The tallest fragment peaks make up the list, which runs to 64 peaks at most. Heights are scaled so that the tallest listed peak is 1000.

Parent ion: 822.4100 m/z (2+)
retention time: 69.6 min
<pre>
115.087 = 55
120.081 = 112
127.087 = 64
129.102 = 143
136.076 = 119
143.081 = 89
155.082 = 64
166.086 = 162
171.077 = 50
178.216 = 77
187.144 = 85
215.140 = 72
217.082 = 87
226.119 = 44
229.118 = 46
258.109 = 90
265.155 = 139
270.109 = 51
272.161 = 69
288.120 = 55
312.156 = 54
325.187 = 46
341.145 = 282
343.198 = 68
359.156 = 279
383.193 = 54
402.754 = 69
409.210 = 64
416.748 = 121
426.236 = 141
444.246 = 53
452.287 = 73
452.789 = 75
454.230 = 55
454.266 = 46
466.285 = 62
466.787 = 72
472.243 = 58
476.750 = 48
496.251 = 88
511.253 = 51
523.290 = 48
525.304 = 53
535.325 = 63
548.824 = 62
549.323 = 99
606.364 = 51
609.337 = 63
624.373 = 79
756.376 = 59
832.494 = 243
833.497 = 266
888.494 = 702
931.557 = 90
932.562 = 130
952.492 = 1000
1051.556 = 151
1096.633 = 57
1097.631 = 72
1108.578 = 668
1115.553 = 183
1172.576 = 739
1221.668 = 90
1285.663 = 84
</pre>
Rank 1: AADTIGYPVM[+15.9949]IRSAY, very high, 99%
PTMs: oxidation on M10
Elemental formula: C73H114N18O23S
Calculated monoisotopic mass: 1642.8025 Da
Precursor mass error: +1.8 ppm
Share of listed intensity explained: 60%
Cleavages seen: 9 of 14
From protein: Carbamoyl-phosphate synthase [ammonia], mitochondrial (CPS1, P31327)
Residues: 576-590
Protein's organism: Homo sapiens
Observed mass: 1642.805 Da
Residues whose order the peaks leave open: P8-V9, R12-Y15
What each peak is: 496.251 [y(4)] | 609.337 [y(5)] | 756.376 [y(6)] | 952.492 [y(8)] | 476.750 [y(8)++] | 1115.553 [y(9)] | 1172.576 [y(10)] | 1285.663 [y(11)] | 143.081 [b(2)] | 258.109 [b(3)] | 359.156 [b(4)] | 472.243 [b(5)] | 888.494 [y(8)-CH4SO] | 1051.556 [y(9)-CH4SO] | 1108.578 [y(10)-CH4SO] | 1221.668 [y(11)-CH4SO] | 341.145 [b(4)-H2O] | 454.230 [b(5)-H2O] | 511.253 [b(6)-H2O] | 115.087 [a(2)] | 444.246 [a(5)] | 270.109 [int. ADT-H2O] | 272.161 [int. TIG] | 288.120 [int. ADT] | 136.076 [immonium Y]

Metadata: The sample material stems from Homo sapiens. The sample: extract: HLA-I bound peptides (immunoprecipitation). Prep note: protease digestion skipped. Data were collected with HCD fragmentation on Orbitrap Fusion Lumos.